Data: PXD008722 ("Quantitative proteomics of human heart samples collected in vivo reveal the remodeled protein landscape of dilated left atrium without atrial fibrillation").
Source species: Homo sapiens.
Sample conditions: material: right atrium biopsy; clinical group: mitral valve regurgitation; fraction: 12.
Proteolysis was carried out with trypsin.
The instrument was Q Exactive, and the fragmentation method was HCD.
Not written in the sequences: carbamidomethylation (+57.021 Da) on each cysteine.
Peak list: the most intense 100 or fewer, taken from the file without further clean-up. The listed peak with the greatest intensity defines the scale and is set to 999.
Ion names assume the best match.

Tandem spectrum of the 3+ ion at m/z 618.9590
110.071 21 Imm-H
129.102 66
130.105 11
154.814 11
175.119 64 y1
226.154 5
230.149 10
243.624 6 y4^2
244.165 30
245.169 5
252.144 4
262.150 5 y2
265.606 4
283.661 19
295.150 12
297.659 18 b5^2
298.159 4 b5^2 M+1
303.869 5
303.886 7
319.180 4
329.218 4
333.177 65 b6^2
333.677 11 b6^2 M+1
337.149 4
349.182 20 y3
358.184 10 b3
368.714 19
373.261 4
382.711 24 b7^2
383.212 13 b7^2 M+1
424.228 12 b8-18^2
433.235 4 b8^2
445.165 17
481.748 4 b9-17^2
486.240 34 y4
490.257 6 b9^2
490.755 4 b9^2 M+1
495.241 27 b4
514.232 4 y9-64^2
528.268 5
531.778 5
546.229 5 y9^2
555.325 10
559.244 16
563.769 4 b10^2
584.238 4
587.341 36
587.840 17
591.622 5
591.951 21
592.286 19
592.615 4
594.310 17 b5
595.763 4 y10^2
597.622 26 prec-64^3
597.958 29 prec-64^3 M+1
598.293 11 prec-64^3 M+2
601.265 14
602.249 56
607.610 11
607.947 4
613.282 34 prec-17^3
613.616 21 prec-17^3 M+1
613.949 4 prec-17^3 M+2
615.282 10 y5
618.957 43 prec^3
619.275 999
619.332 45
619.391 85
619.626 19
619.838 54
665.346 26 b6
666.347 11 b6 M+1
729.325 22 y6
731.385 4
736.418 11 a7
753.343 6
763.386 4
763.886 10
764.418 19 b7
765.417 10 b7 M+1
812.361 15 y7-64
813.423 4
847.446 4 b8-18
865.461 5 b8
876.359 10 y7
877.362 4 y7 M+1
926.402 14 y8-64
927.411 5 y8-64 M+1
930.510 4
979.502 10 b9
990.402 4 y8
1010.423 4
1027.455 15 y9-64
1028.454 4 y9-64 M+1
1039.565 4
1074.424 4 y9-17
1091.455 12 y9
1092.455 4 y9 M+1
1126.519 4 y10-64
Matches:
1. SNRHVAVTNM(+15.99)NEHSSR, 99%
Mods: oxidation on M10; Chemical formula: C72H119N29O27S; Calculated mass: 1853.8551 Da; Precursor error: +0.0 ppm; Matched intensity: 31%; Cleavages seen: 13 of 15; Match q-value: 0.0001; Precursor neutral mass: 1853.855 Da